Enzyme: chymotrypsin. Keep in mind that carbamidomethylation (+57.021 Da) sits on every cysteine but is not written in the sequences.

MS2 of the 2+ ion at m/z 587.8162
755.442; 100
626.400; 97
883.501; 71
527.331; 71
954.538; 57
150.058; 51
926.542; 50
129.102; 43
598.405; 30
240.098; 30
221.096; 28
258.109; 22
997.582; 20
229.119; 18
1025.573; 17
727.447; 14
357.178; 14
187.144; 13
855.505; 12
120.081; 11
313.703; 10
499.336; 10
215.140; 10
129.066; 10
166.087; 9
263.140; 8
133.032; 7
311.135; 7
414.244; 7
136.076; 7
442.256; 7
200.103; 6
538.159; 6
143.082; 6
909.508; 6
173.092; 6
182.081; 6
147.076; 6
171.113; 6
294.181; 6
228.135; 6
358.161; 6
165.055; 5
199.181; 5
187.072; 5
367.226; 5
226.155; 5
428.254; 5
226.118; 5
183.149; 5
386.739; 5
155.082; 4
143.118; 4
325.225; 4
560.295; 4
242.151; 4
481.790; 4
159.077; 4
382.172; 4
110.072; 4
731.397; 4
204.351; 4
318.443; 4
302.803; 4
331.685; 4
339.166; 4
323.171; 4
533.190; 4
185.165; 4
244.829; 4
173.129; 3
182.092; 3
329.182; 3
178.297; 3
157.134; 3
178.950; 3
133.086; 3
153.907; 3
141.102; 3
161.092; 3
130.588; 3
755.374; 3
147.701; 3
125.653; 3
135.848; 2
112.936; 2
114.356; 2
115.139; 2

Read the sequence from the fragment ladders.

Precursor (2+) at m/z 587.8162: neutral mass 1173.618 Da.

b-ion ladder, read starting at the N-terminus, from a single proton (1.007):
b? 414.244: +413.237 = an unassigned stretch
b? 527.331: +113.087 = L/I
b? 626.400: +99.069 = V
b? 755.442: +129.042 = E
b? 883.501: +128.059 = Q
b? 954.538: +71.037 = A
b? 1025.573: +71.035 = A
MH+ minus water minus the last b ion: 131.04 = M

Partial sequence: <gap 413.237>LVEQAAM. Mass does not tell L from I, so L stands for either.

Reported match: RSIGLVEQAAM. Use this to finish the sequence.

413.237 = RSIG (calculated 413.239)
Total: 1173.618 Da calculated, 1173.618 Da from the precursor.

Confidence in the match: 99%
Ion assignments:
mz,ion
755.442,b(7)
626.400,b(6)
883.501,b(8)
527.331,b(5)
954.538,b(9)
150.058,y(1)
926.542,a(9)
598.405,a(6)
240.098,EQ-H2O internal
221.096,y(2)
258.109,EQ internal
997.582,a(10)
229.119,VE internal
1025.573,b(10)
727.447,a(7)
357.178,VEQ internal
855.505,a(8)
313.703,b(6)++
499.336,a(5)
414.244,b(4)
442.256,b(8)++
200.103,QA internal
143.082,AA internal
171.113,IG internal
143.118,IG-CO internal
339.166,VEQ-H2O internal